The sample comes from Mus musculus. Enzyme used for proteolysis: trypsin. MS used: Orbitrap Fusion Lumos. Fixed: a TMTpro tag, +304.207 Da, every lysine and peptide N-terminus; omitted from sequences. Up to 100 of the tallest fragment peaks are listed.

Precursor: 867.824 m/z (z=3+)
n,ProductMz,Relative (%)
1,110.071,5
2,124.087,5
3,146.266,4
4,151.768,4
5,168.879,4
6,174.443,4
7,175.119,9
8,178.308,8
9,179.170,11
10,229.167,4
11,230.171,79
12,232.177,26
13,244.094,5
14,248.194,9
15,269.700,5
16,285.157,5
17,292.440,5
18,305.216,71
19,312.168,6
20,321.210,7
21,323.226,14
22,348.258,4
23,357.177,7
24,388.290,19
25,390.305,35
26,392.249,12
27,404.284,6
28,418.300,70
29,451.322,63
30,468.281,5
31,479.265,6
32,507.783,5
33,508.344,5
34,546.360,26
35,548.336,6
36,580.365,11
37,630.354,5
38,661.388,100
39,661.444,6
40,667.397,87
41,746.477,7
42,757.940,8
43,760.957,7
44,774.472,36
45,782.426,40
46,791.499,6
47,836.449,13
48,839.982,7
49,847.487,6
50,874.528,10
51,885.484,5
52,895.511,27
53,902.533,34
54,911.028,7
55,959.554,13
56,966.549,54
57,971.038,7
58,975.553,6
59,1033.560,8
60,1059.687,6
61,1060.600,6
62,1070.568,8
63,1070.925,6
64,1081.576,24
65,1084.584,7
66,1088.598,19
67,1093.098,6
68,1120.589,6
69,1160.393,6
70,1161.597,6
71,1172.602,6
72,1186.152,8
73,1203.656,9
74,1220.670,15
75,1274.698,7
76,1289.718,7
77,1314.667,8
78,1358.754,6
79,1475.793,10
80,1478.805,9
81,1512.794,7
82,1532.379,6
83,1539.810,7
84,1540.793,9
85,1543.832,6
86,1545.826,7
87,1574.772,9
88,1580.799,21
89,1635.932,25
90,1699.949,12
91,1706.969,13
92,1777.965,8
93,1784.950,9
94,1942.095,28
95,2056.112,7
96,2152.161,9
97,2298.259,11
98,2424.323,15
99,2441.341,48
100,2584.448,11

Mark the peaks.
- 451.322: y(1)+
- 580.365: y(2)+
- 667.397: y(3)+
- 782.426: y(4)+
- 895.511: y(5)+
- 966.549: y(6)+
- 1081.576: y(7)+
- 1699.949: y(10)+
- 2056.112: y(13)+
- 418.300: b(1)+
- 546.360: b(2)+
- 661.388: b(3)+
- 774.472: b(4)+
- 902.533: b(5)+
- 959.554: b(6)+
- 1088.598: b(7)+
- 760.957: b(8)++
- 1635.932: b(9)+
- 1706.969: b(10)+
- 390.305: a(1)+
- 746.477: a(4)+
- 1060.600: a(7)+
- 244.094: internal QD
- 357.177: internal QDL
- 548.336: internal KD
- 305.216: intact tag

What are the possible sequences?
LQDLQGEKDALDSEK
Reliability: firm